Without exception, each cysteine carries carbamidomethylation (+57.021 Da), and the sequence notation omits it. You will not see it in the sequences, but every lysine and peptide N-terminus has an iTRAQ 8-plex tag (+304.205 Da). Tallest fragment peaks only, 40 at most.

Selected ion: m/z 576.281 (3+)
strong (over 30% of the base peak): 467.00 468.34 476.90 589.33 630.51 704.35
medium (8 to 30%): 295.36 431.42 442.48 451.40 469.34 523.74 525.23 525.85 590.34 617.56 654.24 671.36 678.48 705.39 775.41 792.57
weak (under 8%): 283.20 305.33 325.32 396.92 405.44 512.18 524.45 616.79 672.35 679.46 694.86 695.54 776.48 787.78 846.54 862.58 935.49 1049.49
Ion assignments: y5 589.33, y5^2+ 295.36, y6 +D 704.35, y7 +A 775.41, y9 +NC 1049.49, y9^2+ 525.23, y11^2+ +PL 630.51, b2^2+ +YP 283.20, b3 +L 678.48, b4 +N 792.57, b5^2+ +C 476.90, b1 or y8^2+ 468.34, y5 isotope 590.34, b3 isotope 679.46, y6 isotope 705.39, y7 isotope 776.48
Proposed peptide: YPLNCADPTSER
Posterior probability: 99%
Also possible: -
Bonds covered: 7 of 11
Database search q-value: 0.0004
Protein match: Tyrosine-protein phosphatase non-receptor type 11 (Ptpn11, P41499)
Protein positions: 100-111
Order not shown by the fragments: P8-R12

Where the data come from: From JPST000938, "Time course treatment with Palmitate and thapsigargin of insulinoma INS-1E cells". Organism: Rattus rattus. Sample details: material: INS-1E insulinoma cells; strain: INS-1E. Enzymatic digestion was performed using trypsin. Run on LTQ Orbitrap Velos, fragmented with CID. MS2 resolution: low (0.5 m/z tolerance).